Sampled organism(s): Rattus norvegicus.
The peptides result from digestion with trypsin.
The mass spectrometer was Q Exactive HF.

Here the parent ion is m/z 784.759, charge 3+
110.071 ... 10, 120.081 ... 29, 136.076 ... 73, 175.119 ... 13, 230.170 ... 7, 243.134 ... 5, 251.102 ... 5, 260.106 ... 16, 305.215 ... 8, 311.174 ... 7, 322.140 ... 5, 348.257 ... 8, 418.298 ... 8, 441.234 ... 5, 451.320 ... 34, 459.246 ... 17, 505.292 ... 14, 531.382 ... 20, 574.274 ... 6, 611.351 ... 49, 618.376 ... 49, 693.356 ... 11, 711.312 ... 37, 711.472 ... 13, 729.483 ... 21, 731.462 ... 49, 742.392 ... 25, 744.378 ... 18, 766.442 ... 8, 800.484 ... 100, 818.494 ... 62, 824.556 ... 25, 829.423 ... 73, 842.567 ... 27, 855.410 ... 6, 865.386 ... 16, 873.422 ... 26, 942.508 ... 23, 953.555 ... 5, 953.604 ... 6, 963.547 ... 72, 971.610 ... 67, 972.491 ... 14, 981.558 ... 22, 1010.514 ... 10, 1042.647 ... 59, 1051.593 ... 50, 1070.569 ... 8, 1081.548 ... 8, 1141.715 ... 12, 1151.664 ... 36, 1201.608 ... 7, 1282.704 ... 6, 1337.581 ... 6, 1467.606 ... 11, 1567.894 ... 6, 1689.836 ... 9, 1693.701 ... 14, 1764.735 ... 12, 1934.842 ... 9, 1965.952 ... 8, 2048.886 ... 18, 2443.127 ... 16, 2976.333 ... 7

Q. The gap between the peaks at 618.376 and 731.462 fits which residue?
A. A gap of 113.086 fits leucine or isoleucine (L/I), residue mass 113.084.

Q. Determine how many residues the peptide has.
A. 15 residues long.

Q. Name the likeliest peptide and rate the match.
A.
1) [TMTpro]-EALISYAVMQISMC[Carbamidomethyl]K[TMTpro], probability 0.99

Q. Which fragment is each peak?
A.
Imm-Y	136.076
internal-SY	251.102
internal-MQ	260.106
whole tag	305.215
internal-SYA	322.140
y1+	451.320
b2+	505.292
y2+	611.351
b3+	618.376
b4+	731.462
y3+	742.392
b5-H2O+	800.484
b5+	818.494
y4+	829.423
y5+	942.508
b6-H2O+	963.547
b6+	981.558
y6+	1070.569
b8+	1151.664
y7+	1201.608
b9+	1282.704

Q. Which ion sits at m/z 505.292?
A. m/z: 505.292 | Ion: b2+ | Description: the first 2 residues (EA), charge 1+

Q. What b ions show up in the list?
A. b2, b3, b4, b5, b6, b8 and b9.

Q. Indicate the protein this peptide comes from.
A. Sorting nexin-4 (Snx4, A0A8I6AAD8), residues 420 to 434 (other genes whose proteins hold it: 1).

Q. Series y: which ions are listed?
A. y1, y2, y3, y4, y5, y6 and y7.